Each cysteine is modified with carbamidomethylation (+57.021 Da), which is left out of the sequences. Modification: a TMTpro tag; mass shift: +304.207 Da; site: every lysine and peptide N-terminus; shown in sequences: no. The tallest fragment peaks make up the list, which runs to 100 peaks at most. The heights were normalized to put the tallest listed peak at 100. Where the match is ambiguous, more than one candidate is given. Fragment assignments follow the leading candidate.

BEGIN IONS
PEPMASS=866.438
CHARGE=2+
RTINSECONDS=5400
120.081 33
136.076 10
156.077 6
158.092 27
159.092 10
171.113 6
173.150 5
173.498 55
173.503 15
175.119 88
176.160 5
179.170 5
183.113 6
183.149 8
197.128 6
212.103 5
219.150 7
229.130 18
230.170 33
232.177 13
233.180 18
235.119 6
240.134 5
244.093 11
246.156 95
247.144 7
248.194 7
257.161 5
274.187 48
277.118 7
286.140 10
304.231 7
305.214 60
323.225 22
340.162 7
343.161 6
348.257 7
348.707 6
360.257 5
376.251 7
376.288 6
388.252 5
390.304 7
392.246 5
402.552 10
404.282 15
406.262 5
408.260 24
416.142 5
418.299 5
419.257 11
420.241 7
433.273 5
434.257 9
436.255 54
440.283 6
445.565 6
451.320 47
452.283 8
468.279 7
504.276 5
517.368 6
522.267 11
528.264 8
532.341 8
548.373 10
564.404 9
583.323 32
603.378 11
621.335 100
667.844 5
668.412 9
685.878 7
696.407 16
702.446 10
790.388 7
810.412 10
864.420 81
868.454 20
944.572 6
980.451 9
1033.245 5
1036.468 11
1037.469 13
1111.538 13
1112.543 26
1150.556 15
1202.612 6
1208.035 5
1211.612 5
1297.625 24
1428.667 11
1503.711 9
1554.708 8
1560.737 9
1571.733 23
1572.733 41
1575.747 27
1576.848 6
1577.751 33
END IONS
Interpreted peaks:
175.119,y1 +R
246.156,y2 +A
522.267,y4 +FE
621.335,y5 +V
864.420,y8 +AGD
1036.468,y10 +GD
436.255,b1 +M
583.323,b2 +F
696.407,b3 +L
868.454,b5 +GD
1111.538,b8 +AGD
158.092,y1-NH3
229.130,y2-NH3
408.260,a1
668.412,a3
244.093,internal GDA
286.140,internal LGD
343.161,internal AGDV
120.081,Imm-F
305.214,tag ion
1037.469,y10 isotope
Proposed sequence: MFLGDAGDVFEAR (prob. 0.99)
Calculated mass: 1730.8622 Da
Precursor neutral mass: 1730.861 Da

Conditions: Source species: Rattus norvegicus. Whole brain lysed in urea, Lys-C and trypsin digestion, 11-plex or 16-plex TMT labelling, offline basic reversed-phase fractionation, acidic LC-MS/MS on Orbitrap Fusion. Digestion was done with trypsin. For these measurements the instrument was Orbitrap Fusion and fragmentation was done by HCD.